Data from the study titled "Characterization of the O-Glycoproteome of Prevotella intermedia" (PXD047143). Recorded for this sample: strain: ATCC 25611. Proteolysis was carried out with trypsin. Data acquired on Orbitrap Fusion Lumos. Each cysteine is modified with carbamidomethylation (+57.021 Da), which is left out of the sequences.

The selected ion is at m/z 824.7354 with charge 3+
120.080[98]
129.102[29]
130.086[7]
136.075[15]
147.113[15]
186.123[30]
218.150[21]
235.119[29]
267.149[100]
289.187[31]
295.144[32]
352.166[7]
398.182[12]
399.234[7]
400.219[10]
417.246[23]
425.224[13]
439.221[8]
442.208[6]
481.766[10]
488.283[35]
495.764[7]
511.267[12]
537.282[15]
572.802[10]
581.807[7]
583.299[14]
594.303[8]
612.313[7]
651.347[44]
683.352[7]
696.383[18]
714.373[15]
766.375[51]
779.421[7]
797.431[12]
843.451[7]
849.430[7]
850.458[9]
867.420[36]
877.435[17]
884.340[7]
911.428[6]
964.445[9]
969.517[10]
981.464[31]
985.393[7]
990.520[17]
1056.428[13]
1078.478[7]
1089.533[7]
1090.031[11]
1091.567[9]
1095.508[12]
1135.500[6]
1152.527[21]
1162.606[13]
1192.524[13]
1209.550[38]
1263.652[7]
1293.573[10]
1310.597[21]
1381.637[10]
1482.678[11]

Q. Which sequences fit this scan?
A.
  FFGKPHYLTATGGNNTDYAQAAK [0.99]

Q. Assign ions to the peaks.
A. 267.15 a2, 120.08 imm. F, 766.38 y7, 651.35 y6, 1209.55 y12, 867.42 y8, 488.28 y5, 295.14 b2, 289.19 y3, 981.46 y9, 186.12 internal-GK, 235.12 internal-PH, 129.10 y1-H2O, 417.25 y4, 1310.60 y13, 218.15 y2, 1152.53 y11, 877.44 b7, 990.52 b8, 147.11 y1, 537.28 b9-H2O 2+, 714.37 b6, 136.08 imm. Y, 1192.52 y12-NH3, 1162.61 b10, 511.27 internal-PHYL, 1095.51 y10, 398.18 internal-PHY, 1090.03 y21 2+ M+1, 1482.68 y15, 572.80 b10-H2O 2+, 1381.64 y14, 400.22 y4-NH3, 1293.57 y13-NH3, 1091.57 b9, 964.45 y9-NH3, 439.22 b7 2+, 612.31 internal-PHYLT, 1263.65 b11, 352.17 b3, 399.23 y4-H2O, 1089.53 y21 2+, 683.35 internal-PHYLTA, 130.09 y1-NH3, 495.76 b8 2+, 581.81 b10 2+, 1078.48 y10-NH3, 1135.50 y11-NH3, 911.43 b17 2+

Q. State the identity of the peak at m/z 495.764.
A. m/z 495.764 is assigned as b8 2+, that is, the first 8 residues (FFGKPHYL), charge 2+.

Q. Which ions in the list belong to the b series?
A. b2, b3, b6, b7, b8, b9, b10, b11 and b17.

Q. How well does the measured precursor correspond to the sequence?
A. The computed m/z is 824.7363; the error is therefore -1.1 ppm.

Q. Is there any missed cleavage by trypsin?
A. Missed sites: 0.